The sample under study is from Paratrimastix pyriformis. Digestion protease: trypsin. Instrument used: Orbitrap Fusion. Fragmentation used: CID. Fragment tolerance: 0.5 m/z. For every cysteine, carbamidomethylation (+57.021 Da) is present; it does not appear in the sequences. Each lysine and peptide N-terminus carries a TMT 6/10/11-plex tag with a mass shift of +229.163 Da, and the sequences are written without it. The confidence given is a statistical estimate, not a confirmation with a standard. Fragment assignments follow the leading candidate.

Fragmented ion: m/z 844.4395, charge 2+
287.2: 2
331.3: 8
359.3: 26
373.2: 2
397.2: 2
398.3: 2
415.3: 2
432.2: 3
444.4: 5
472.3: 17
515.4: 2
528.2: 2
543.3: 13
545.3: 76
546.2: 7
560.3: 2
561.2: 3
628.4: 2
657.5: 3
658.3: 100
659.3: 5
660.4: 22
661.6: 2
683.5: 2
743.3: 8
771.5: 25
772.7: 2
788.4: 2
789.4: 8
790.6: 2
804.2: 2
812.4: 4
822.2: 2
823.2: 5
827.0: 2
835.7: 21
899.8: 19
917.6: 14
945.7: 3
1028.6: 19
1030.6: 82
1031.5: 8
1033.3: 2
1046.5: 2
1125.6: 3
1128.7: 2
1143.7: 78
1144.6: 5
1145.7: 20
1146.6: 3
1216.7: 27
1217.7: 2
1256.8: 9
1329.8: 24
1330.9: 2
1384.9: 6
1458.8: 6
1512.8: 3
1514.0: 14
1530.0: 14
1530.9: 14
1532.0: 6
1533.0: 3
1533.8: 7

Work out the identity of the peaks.
y2-NH3 = 287.2 | a1 = 331.3 | b1 = 359.3 | y3-NH3 = 415.3 | y3 = 432.2 | a2 = 444.4 | b2 = 472.3 | a3 = 515.4 | b3 = 543.3 | y4 = 545.3 | y4 isotope = 546.2 | b4 = 658.3 | b4 isotope = 659.3 | y5 = 660.4 | b5 = 771.5 | y6 = 789.4 | prec-H2O²⁺ = 835.7 | b6 = 899.8 | y7 = 917.6 | b7 = 1028.6 | y8 = 1030.6 | y8 isotope = 1031.5 | b8-H2O = 1125.6 | b8 = 1143.7 | b8 isotope = 1144.6 | y9 = 1145.7 | y9 isotope = 1146.6 | y10 = 1216.7 | y10 isotope = 1217.7 | b9 = 1256.8 | y11 = 1329.8 | y11 isotope = 1330.9 | b10 = 1384.9 | b11 = 1514.0

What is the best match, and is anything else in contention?
EIADIQEDLQER
Estimated confidence: confident

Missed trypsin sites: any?
Zero.

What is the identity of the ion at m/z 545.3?
m/z: 545.3 | Ion: y4 | Description: the last 4 residues (LQER), charge 1+

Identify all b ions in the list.
b1, b2, b3, b4, b5, b6, b7, b8, b9, b10 and b11.